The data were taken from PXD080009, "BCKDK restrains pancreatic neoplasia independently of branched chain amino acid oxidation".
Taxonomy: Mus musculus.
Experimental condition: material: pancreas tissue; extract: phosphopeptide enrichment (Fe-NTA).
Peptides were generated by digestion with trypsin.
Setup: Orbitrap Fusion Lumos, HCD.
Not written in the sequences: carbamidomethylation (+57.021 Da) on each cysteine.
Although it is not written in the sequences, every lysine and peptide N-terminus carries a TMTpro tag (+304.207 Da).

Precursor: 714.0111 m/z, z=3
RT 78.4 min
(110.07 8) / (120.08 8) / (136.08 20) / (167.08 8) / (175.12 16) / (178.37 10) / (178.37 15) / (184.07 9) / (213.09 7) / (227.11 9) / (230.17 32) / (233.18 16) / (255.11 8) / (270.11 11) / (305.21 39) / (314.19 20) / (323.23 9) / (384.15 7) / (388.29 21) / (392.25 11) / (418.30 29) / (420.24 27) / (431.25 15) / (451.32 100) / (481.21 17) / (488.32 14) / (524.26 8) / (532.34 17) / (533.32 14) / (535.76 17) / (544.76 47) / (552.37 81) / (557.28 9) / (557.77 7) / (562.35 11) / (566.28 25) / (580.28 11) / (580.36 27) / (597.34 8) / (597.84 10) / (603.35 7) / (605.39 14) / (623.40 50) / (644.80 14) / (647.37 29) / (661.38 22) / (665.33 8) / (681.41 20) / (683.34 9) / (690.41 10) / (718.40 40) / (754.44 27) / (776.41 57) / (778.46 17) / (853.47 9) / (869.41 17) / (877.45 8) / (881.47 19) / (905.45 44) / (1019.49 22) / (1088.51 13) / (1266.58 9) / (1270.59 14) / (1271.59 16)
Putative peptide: LNEDENS[+79.9663]AEMATK (0.99)
Modifications: phosphorylation on S7; Calculated monoisotopic mass: 2139.0052 Da; Mass error: +2.9 ppm; Matched intensity: 41%; Cleavages seen: 10 of 12; Observed mass: 2139.011 Da; Order taken from the database: S7-E9
Ions assigned: 451.32 (y1), 552.37 (y2), 623.40 (y3), 754.44 (y4), 418.30 (b1), 532.34 (b2), 661.38 (b3), 776.41 (b4), 905.45 (b5), 1019.49 (b6), 605.39 (y3-18), 1088.51 (b7-98), 877.45 (a5), 305.21 (cleaved tag)